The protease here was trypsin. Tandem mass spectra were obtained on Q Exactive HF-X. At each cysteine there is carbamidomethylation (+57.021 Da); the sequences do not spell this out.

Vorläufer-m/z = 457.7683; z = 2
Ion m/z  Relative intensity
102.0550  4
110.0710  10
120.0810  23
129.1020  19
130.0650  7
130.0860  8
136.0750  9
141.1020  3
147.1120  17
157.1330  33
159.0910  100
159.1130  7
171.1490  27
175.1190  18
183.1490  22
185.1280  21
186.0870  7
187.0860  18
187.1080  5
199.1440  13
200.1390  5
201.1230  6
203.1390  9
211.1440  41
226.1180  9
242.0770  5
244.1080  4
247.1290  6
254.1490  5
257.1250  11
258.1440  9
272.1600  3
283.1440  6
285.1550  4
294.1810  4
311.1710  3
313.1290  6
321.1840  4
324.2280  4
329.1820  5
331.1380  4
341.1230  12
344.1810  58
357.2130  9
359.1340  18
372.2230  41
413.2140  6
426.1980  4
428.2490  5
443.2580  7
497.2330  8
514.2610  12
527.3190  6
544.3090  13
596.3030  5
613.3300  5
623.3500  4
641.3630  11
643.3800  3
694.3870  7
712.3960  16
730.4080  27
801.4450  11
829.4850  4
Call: TVTK[Acetyl]AQPK (confidence 0.25) or [Acetyl]-TVTKAQPK (confidence 0.20) or IAGITSAPGK (confidence 0.15)
Measured neutral mass: 913.522 Da
Peak labels (first sequence): y3 at 372.2230; y1-H2O at 129.1020; y1 at 147.1120; y1-NH3 at 130.0860; y4 at 443.2580; b2 at 201.1230; b5++ at 272.1600